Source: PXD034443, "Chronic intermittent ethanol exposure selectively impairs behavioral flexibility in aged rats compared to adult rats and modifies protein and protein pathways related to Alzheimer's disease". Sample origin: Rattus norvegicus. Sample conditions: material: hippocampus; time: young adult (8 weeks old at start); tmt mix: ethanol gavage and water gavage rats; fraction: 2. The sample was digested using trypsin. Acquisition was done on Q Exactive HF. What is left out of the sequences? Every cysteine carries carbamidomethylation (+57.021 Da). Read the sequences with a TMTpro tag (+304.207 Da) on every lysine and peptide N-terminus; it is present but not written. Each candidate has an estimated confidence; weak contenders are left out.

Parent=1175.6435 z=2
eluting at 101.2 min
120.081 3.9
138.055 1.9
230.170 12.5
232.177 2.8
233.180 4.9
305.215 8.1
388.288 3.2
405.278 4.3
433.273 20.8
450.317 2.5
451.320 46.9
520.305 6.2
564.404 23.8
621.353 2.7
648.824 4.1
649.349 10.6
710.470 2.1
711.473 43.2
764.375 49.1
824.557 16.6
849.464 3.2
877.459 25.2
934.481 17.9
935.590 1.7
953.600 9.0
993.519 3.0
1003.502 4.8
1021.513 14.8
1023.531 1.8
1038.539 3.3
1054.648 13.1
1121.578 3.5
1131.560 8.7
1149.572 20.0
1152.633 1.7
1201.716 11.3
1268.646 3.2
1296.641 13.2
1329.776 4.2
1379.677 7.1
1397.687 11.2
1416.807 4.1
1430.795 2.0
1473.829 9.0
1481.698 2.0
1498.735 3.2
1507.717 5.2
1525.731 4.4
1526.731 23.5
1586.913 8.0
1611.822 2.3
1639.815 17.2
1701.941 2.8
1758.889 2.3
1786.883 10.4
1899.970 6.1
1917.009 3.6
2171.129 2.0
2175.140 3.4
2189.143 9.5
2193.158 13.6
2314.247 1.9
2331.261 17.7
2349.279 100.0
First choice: QSEDLGSQFTEIFIK
Certainty: 0.99
Modifications: only the fixed ones; Calculated monoisotopic mass: 2349.2713 Da; Share of listed intensity explained: 71%; Bond coverage: 14 of 14; Protein match: General vesicular transport factor p115 (Uso1, P41542); Precursor neutral mass: 2349.272 Da
Ion assignments:
F immonium 120.08
whole tag 305.22
a1 405.28
b1 433.27
y1 451.32
b2 520.31
y2 564.40
a3 621.35
b3 649.35
y3 711.47
b4 764.38
y4 824.56
a5 849.46
b5 877.46
b6 934.48
y5-H2O 935.59
y5 953.60
a7 993.52
b7-H2O 1003.50
b7 1021.51
y6 1054.65
a8 1121.58
b8-H2O 1131.56
b8 1149.57
y7 1201.72
a9 1268.65
b9 1296.64
y8 1329.78
b10-H2O 1379.68
b10 1397.69
y9 1416.81
y10 1473.83
a11 1498.74
b11 1526.73
y11 1586.91
a12 1611.82
b12 1639.82
y12 1701.94
a13 1758.89
b13 1786.88
b14 1899.97